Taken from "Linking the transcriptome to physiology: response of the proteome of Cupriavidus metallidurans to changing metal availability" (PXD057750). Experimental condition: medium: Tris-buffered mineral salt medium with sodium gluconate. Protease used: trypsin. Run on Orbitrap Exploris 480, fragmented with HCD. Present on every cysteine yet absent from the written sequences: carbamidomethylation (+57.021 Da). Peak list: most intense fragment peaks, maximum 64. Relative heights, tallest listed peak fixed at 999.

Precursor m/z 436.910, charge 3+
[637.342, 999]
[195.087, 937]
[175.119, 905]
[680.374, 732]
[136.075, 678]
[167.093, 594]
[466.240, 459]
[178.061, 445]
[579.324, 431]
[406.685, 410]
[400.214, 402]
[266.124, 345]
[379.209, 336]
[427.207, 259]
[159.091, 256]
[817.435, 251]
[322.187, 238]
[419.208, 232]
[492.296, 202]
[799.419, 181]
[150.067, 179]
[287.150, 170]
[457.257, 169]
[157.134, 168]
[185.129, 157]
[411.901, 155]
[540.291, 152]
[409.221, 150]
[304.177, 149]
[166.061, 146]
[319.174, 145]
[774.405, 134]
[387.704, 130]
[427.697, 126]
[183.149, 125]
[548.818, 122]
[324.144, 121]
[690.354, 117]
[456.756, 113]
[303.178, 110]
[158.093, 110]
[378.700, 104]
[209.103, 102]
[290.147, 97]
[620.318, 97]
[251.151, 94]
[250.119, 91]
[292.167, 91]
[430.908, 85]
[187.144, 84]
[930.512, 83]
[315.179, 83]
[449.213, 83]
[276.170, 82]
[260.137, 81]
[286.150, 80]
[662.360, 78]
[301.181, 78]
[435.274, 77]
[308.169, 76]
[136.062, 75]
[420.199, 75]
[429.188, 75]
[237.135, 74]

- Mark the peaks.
  136.08 = imm(Y), 157.13 = internal AL-CO, 158.09 = y1-NH3+, 167.09 = a2+, 175.12 = y1+, 185.13 = internal AL, 195.09 = b2+, 209.10 = internal HA, 251.15 = internal LH, 266.12 = b3+, 286.15 = y2-NH3+, 303.18 = y2+, 315.18 = b6++, 322.19 = internal HAL, 379.21 = b4+, 400.21 = y6-H2O++, 409.22 = y6++, 430.91 = prec-H2O+++, 435.27 = internal HALL, 449.21 = y3-NH3+, 456.76 = y7-H2O++, 466.24 = y3+, 492.30 = b5+, 548.82 = y9-H2O++, 579.32 = y4+, 662.36 = y5-H2O+, 680.37 = y5+, 799.42 = y6-H2O+, 817.44 = y6+, 930.51 = y7+

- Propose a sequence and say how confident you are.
  GHALLHTLYQR (confidence 99%)

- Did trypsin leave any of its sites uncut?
  No.

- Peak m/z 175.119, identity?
  The signal at m/z 175.119 corresponds to y1+, namely the last residue (R), charge 1+.

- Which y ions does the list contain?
  y1, y2, y3, y4, y5, y6 and y7.